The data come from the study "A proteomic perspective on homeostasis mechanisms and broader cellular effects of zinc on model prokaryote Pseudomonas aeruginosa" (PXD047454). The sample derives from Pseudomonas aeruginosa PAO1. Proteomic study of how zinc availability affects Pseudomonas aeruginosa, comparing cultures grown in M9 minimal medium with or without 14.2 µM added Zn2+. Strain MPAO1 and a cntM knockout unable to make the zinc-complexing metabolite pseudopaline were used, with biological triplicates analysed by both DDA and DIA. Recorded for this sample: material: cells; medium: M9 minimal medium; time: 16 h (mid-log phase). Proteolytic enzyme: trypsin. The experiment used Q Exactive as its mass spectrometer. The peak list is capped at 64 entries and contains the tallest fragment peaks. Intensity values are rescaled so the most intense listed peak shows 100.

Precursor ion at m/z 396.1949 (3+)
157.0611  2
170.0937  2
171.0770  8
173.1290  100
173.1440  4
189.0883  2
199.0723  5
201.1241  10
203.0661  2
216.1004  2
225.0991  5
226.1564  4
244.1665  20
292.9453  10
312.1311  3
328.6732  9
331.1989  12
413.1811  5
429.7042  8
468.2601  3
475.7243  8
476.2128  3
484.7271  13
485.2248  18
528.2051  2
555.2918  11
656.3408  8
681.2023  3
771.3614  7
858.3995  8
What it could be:
  SLQSDTSHSPK - firm
Precursor error: +0.2 ppm
Intensity explained: 87%
Cleavages seen: 8 of 10
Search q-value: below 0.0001
From protein: Chaperone protein DnaJ (dnaJ, Q9HV44)
Protein positions: 352-362
Precursor neutral mass: 1185.563 Da
Interpreted peaks:
| m/z | ion |
|---|---|
| 244.1665 | y2 |
| 331.1989 | y3 |
| 468.2601 | y4 |
| 555.2918 | y5 |
| 656.3408 | y6 |
| 328.6732 | y6^2 |
| 771.3614 | y7 |
| 858.3995 | y8 |
| 429.7042 | y8^2 |
| 201.1241 | b2 |
| 226.1564 | y2-18 |
| 484.7271 | y9-18^2 |
| 485.2248 | y9-17^2 |
| 173.1290 | a2 |
| 171.0770 | TS-18 internal |
| 189.0883 | TS internal |
| 203.0661 | SD internal |
| 216.1004 | QS internal |
| 225.0991 | SH internal |
| 312.1311 | SHS internal |
| 413.1811 | TSHS internal |